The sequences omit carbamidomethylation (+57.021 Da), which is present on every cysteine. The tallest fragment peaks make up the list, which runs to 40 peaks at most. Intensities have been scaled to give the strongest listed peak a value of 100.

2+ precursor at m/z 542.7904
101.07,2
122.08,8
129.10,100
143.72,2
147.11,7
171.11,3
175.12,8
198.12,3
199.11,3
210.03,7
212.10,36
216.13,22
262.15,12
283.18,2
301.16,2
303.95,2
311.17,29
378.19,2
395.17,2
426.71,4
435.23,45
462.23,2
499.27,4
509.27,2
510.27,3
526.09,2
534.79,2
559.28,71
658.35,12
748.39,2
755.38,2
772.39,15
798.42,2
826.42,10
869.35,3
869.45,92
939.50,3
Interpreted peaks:
175.12 → y1
262.15 → y2
462.23 → y4
559.28 → y5
658.35 → y6
772.39 → y7
869.45 → y8
435.23 → y8++
499.27 → y9++
216.13 → b2
426.71 → y8-NH3++
198.12 → b2-H2O
199.11 → b2-NH3
509.27 → b5-NH3
212.10 → internal PN
311.17 → internal PNV
Peptide call: SKPNVPAESR [99%]
Modified residues: none; Theoretical neutral mass: 1083.5673 Da; Precursor error: -0.9 ppm; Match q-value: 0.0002; Protein match: Serine/arginine-rich splicing factor 4 (Srsf4, Q8VE97); Precursor neutral mass: 1083.566 Da

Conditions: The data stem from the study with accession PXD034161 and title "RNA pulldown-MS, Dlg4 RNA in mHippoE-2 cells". The specimen is from Mus musculus. Proteins were proteolysed with trypsin. Which instrument? Q Exactive HF.